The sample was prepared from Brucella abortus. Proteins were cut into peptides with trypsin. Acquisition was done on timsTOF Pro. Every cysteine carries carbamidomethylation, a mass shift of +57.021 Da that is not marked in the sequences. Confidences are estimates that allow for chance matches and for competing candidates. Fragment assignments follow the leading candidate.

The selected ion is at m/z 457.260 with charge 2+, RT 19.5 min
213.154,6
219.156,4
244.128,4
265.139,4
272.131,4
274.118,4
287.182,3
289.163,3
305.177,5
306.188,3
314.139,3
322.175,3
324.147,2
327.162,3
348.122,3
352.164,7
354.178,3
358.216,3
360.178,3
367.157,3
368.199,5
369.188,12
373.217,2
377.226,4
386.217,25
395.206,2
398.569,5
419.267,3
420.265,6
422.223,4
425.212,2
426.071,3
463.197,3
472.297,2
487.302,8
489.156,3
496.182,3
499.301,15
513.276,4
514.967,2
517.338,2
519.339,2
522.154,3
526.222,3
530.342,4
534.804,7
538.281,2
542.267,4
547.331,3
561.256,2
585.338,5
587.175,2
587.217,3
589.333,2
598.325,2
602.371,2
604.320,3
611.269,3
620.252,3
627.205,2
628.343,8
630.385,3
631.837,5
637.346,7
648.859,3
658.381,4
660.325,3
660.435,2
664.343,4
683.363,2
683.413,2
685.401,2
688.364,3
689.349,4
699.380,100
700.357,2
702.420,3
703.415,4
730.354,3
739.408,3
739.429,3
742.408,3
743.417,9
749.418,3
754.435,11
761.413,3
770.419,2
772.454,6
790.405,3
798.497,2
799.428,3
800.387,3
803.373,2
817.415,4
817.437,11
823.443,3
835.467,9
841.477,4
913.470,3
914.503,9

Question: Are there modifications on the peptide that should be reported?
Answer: The answer is no.

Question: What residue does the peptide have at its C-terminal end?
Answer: Arginine, written R.

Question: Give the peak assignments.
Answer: y2 +NR 289.163 | y3 +P 386.217 | y4 +I 499.301 | y5 +E 628.343 | y6 +A 699.380 | b7 739.408 | y3-NH3 369.188

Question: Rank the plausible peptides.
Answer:
  TIAEIPNR [99%]

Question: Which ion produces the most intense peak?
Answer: Ion y6 is the peak at m/z 699.380: the last 6 residues (AEIPNR), charge 1+.

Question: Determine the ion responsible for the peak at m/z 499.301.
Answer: Assignment for m/z 499.301: y4, i.e. the last 4 residues (IPNR), charge 1+.

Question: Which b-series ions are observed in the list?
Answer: b7.